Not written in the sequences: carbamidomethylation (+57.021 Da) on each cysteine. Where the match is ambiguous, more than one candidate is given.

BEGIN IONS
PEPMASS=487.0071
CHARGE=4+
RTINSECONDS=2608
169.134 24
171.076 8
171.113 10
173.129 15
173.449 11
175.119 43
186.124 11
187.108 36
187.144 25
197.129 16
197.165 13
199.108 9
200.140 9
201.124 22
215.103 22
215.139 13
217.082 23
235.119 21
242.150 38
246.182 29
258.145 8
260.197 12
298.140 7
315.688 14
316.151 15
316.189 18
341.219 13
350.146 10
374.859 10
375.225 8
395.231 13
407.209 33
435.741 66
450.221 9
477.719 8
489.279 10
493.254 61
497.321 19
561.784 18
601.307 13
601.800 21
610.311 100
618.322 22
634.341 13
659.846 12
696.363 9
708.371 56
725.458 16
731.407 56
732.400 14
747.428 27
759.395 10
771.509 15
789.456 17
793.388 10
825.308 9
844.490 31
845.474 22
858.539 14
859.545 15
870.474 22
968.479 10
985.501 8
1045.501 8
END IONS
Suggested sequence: ITDVTPVPHN[+0.9840]GCRPPKR (99%)
Modified residues: deamidation on N10
Chemical formula: C83H137N27O25S
Explained intensity: 57%
Bond coverage: 9 of 16
Source protein: Small ribosomal subunit protein uS11 (rpsK, Q8RE42)
Protein positions: 110-126
Peak annotations: y1 = 175.12, y4 = 497.32, y7 = 870.47, y7++ = 435.74, y8 = 985.50, y8++ = 493.25, y9++ = 561.78, y9+++ = 374.86, y10++ = 610.31, y10+++ = 407.21, y11++ = 659.85, y12++ = 708.37, b2 = 215.14, y8-NH3 = 968.48, y10-NH3++ = 601.80, b2-H2O = 197.13, a2 = 187.14, int. TP-CO = 171.11, int. VT-CO = 173.13, int. DV-CO = 187.11, int. TP = 199.11, int. VT = 201.12, int. DV = 215.10, int. TD = 217.08, int. PH = 235.12, int. TDV-H2O = 298.14, int. TDV = 316.15, int. PHN[+0.9840] = 350.15, int. TPVP = 395.23

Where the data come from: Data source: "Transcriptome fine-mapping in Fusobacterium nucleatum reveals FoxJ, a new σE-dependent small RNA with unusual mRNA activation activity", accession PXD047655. The sample under study is from Fusobacterium nucleatum subsp. nucleatum ATCC 23726. Experimental condition: strain: ATCC 23726; material: cells; genome: NZ_CP028109.1. The digest was prepared with trypsin. Fragmentation: HCD; instrument: Orbitrap Fusion.